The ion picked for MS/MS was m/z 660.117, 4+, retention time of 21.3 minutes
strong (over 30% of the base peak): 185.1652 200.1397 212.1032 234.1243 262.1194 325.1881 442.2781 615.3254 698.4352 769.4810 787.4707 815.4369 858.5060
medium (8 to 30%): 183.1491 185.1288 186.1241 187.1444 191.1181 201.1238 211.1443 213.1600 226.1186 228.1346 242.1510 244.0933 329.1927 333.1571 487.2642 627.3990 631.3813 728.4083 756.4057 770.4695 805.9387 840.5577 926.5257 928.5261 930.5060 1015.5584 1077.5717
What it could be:
  LPNIYNALKVNQEENKAAGKPAVR - 90%
Mods: none; Elemental formula: C116H193N35O35; Calculated monoisotopic mass: 2636.4398 Da; Share of listed intensity explained: 23%; Backbone bonds with an ion: 9 of 23; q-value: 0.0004; Source protein: ATP synthase subunit beta (atpD, A0A0K2G7Z8); Order not shown by the fragments: L1-P2, I4-A7, L8-K9, N11-K16, G19-K20, P21-R24
Matched peaks: 183.1491 = a2, 211.1443 = b2, 325.1881 = b3, 442.2781 = y4, 627.3990 = y6, 698.4352 = y7, 756.4057 = y14++, 769.4810 = y8, 805.9387 = y15++, 926.5257 = y17++

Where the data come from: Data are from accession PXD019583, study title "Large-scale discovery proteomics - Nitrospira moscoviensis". Sample organism: Nitrospira moscoviensis. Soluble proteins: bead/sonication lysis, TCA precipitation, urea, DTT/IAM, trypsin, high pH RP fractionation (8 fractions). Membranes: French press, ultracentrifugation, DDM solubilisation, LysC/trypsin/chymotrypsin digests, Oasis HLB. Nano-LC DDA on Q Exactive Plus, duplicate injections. Conditions of this sample: strain: M-1; genome: NZ_CP011801.1; material: cells; medium: NOB mineral salts medium with nitrite; setting: membrane bioreactor, steady state; extract: membrane protein fraction (DDM solubilised). Enzyme: trypsin.